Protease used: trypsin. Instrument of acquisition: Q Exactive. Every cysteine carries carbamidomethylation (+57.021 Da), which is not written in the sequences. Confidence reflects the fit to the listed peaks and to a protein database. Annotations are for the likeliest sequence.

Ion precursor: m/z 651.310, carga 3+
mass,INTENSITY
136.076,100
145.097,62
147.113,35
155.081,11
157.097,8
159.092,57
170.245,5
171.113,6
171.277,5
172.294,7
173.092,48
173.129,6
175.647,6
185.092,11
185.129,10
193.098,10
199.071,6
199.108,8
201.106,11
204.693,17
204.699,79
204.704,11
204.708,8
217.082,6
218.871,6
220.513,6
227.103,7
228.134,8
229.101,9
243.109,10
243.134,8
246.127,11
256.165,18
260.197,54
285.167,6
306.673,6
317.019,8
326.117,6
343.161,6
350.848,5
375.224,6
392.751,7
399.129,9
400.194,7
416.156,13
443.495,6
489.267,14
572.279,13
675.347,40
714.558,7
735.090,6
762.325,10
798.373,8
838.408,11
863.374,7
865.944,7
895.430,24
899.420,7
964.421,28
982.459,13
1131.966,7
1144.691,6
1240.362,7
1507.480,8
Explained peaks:
y1 147.113
y2 260.197
y3 375.224
y4 489.267
y5 675.347
y6 838.408
y7 895.430
y8 982.459
b2 173.092
b5 572.279
b7 798.373
b8 899.420
b2-H2O 155.081
a2 145.097
internal-TD-H2O 199.071
internal-PE-CO 199.108
internal-TD 217.082
internal-PE 227.103
internal-QR 285.167
internal-NDL 343.161
internal-DQR 400.194
internal-WND 416.156
imm(Y) 136.076
imm(W) 159.092
Proposed peptides: {"ATDQRPETASGYWNDLK": "99%"}
Formula: C84H126N24O30 | Monoisotopic mass: 1950.9072 Da | Bond coverage: 12 of 16 | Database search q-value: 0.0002 | Order taken from the database: A1-T2, D3-R5, P6-E7